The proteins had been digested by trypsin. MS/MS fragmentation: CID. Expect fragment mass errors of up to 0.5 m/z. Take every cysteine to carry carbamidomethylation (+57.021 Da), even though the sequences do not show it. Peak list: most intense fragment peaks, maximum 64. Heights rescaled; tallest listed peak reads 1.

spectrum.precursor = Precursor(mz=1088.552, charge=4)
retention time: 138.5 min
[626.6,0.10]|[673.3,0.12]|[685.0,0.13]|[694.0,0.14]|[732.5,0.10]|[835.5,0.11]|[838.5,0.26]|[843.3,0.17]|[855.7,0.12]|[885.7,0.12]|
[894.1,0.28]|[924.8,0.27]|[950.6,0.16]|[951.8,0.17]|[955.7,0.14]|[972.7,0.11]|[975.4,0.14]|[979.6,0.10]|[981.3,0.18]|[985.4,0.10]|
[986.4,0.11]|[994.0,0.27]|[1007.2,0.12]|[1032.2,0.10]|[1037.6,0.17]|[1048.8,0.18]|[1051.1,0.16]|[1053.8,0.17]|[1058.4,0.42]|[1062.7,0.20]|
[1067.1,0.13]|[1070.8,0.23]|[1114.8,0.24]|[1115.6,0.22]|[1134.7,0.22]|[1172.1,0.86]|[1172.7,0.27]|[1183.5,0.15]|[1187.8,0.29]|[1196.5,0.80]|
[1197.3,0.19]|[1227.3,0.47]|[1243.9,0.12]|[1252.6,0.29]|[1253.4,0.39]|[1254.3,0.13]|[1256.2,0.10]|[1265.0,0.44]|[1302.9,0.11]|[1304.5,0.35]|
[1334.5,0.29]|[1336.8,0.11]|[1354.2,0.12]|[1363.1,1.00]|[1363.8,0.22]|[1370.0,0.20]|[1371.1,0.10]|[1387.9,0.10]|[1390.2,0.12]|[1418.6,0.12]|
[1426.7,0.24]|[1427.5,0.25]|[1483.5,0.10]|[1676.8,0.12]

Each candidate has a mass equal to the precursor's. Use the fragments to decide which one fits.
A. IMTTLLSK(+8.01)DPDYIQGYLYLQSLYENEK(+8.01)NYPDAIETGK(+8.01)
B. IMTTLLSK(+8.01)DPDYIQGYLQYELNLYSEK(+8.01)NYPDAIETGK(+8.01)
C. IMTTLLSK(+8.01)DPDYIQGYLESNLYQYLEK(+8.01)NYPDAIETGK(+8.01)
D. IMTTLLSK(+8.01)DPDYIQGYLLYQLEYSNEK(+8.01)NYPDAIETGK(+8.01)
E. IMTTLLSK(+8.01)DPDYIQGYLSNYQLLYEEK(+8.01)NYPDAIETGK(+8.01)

A, IMTTLLSK(+8.01)DPDYIQGYLYLQSLYENEK(+8.01)NYPDAIETGK(+8.01).

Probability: 99%
Assigned peaks: 838.5 -> y_8, 894.1 -> y_15(2+), 950.6 -> y_16(2+), 994.0 -> y_17(2+), 1058.4 -> y_18(2+), 1114.8 -> y_19(2+), 1196.5 -> y_20(2+), 1252.6 -> y_21(2+), 1334.5 -> y_22(2+), 1363.1 -> y_23(2+), 1426.7 -> y_24(2+), 951.8 -> y_24(3+), 1483.5 -> y_25(2+), 1265.0 -> y_32(3+), 1370.0 -> y_35(3+), 673.3 -> b_6, 694.0 -> b_12(2+), 843.3 -> b_15(2+), 924.8 -> b_16(2+), 981.3 -> b_17(2+), 1062.7 -> b_18(2+), 1183.5 -> b_20(2+), 1172.1 -> b_29(3+), 1304.5 -> b_33(3+), 1053.8 -> b_18-18(2+), 732.5 -> a_7, 626.6 -> y_11(2+) or y_6